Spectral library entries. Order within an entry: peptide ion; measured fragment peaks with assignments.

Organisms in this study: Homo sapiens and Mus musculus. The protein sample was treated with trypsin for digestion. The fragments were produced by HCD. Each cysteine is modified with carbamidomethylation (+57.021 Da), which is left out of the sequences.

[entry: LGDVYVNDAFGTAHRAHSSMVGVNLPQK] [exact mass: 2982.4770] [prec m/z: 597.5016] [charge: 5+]
# m/z	intensità	assegnazione
120.081	0.338	imm F
129.102	0.214	y1-H2O
130.086	0.073	y1-NH3
136.075	0.423	imm Y
147.113	0.134	y1
171.112	0.147	b2
187.108	0.170
187.144	0.240
200.138	0.086
201.123	0.104
214.119	0.073	internal VN
215.139	0.153
226.118	0.345	internal PQ
230.077	0.178	internal ND
235.143	0.208	internal VY-CO
263.138	0.141	internal VY
272.124	0.131	internal GDV
286.140	0.578	b3
301.114	0.099	internal NDA
357.213	0.377	a4
372.224	1.000	y3
385.208	0.217	b4
435.186	0.106	internal GDVY
446.755	0.072
485.311	0.133	y4
503.252	0.083
520.274	0.156	a5
548.270	0.323	b5
591.270	0.135
599.350	0.380	y5
630.661	0.090	y18^3+
647.339	0.129	b6
662.392	0.104
679.686	0.216	y19^3+
703.364	0.179	y20^3+
704.353	0.084
741.705	0.179	y21^3+
755.443	0.372	y7
763.363	0.073
774.047	0.076
779.726	0.197	y22^3+
791.853	0.089
805.402	0.126
812.391	0.083
813.396	0.087
820.376	0.130
846.509	0.078
847.523	0.098
854.510	0.140	y8
859.400	0.078
867.440	0.094
869.912	0.176
876.425	0.184
926.937	0.073
927.438	0.098
943.437	0.077
945.488	0.148	y18^2+
951.440	0.261
978.555	0.187
1000.956	0.103
1001.473	0.077
1019.032	0.084	y19^2+
1057.998	0.082
1058.485	0.129
Posterior probability: 99%

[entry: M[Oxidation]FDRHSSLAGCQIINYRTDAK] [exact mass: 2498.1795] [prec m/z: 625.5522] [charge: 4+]
# m/z	intensità	assegnazione
110.071	0.917	imm H
120.081	0.352	imm F
129.065	0.169	internal AG
129.102	0.857	y1-H2O
130.086	0.412	y1-NH3
147.076	0.312	internal SS-CO
147.113	0.806	y1
173.129	0.221
175.071	0.267	internal SS
200.139	0.403	y2-H2O
201.123	0.206	y2-NH3
218.150	1.000	y2
282.119	0.246
284.170	0.168
323.674	0.281
352.151	0.212	b5^2+
367.208	0.180
395.203	0.268
395.668	0.218	b6^2+
430.178	0.392	b7-H2O^2+
439.184	0.451	b7^2+
481.728	0.212
482.229	0.220
486.721	0.171	b8-H2O^2+
495.727	0.222	b8^2+
531.245	0.213	b9^2+
559.754	0.250	b10^2+
575.267	0.214
594.264	0.197
602.800	0.184
609.550	0.229	precursor-CH4SO^4+
609.801	0.240	precursor-CH4SO^4+ 13C
616.321	0.278
616.794	0.293
621.305	0.218
639.771	0.254	b11^2+
646.342	0.826
648.278	0.259
650.287	0.195
658.303	0.176
703.802	0.405	b12^2+
704.302	0.428	b12^2+ 13C
719.858	0.413	y12^2+
753.391	0.183	y6
755.379	0.436	y13^2+
761.354	0.164	b19^3+
763.374	0.342
793.409	0.303
795.373	0.167
796.361	0.403
812.423	0.185
855.907	0.261
867.432	0.728	y7
869.894	0.286
876.454	0.180
920.432	0.174
980.514	0.790	y8
990.459	0.183
1023.422	0.318
1052.021	0.198
1052.498	0.325
1076.548	0.165
1093.589	0.206	y9
1221.597	0.233
Posterior probability: 99%

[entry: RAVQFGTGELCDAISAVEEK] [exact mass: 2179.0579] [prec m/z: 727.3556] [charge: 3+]
# m/z	intensità	assegnazione
110.071	0.251
120.081	0.314	imm F
129.102	0.320	y1-H2O
130.087	0.122	y1-NH3
133.043	0.321	imm C(cam)
136.076	0.212
147.113	0.226	y1
159.092	0.103
175.119	0.100
183.149	0.309
187.071	0.190	internal GE
201.123	0.189	internal IS
211.144	0.205
258.144	0.102	y2-H2O
276.065	0.167	internal CD
276.154	0.118	y2
347.103	0.138	internal CDA
387.189	0.218	y3-H2O
389.147	0.121	internal LCD
396.207	0.102
400.214	0.127	b8-H2O^2+
405.201	0.120	y3
455.271	0.251	b4
464.733	0.158	b9-H2O^2+
473.743	0.111	b9^2+
504.264	0.198	y4
575.305	0.156	y5
602.336	0.119	b5
654.814	0.143
659.362	0.155	b6
662.332	0.848	y6
663.327	0.147
686.309	0.094
689.351	0.107
698.376	0.117
718.349	0.101
760.409	0.322	b7
775.422	0.382	y7
803.390	0.119	b15^2+
817.427	0.215	b8
831.461	0.121
846.456	0.282	y8
854.422	0.131
854.947	0.109
855.421	0.150
903.429	0.105
918.474	0.182	a9
927.962	0.260
929.449	0.106	b9-NH3
930.472	0.098
942.473	0.101
944.471	0.104	y9-NH3
946.470	1.000	b9
961.470	0.541	y9
991.479	0.113
1025.494	0.106
1031.560	0.140	a10
1059.558	0.442	b10
1074.546	0.123
1121.507	0.547	y10
1308.636	0.146
1310.635	0.132
1334.627	0.142	b12
1405.681	0.112
Posterior probability: 99%